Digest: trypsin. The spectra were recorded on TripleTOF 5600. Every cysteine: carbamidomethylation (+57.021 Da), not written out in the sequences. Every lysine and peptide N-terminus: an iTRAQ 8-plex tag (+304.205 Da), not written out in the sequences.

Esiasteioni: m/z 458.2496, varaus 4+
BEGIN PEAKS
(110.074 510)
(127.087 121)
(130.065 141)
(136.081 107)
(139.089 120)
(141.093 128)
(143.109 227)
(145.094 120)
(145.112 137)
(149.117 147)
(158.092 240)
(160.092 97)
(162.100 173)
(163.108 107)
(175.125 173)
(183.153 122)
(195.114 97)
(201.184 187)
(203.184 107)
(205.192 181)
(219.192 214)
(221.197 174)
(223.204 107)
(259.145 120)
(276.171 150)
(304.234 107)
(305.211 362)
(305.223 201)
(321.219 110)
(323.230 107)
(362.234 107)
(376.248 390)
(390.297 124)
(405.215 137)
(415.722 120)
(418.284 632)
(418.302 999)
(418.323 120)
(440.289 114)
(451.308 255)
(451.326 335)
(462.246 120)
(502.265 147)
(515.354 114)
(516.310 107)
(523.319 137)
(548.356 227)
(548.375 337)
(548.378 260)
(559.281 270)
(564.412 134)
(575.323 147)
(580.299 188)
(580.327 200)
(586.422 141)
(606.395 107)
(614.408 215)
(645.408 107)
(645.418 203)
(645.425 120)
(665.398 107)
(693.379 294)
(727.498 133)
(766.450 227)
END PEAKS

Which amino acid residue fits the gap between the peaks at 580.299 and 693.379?
The match is leucine or isoleucine (L/I): gap 113.080, residue mass 113.084.

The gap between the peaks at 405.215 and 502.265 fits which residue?
The distance between the peaks is 97.050, which fits the residue mass of proline (P), 97.053.

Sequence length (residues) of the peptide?
Residues: 14.

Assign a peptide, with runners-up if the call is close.
1. AM[Oxidation]GLHLWAAGPETR (0.99)

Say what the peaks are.
110.07 [H immonium], 158.09 [y1-NH3], 259.15 [y2-NH3], 276.17 [y2], 305.21 [cleaved tag], 376.25 [b1], 405.22 [y3], 415.72 [b5²⁺], 502.27 [y4], 559.28 [y5], 580.30 [b3], 693.38 [b4], 766.45 [b5-CH4SO]

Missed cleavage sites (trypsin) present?
The peptide contains none.

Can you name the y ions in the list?
y2, y3, y4 and y5.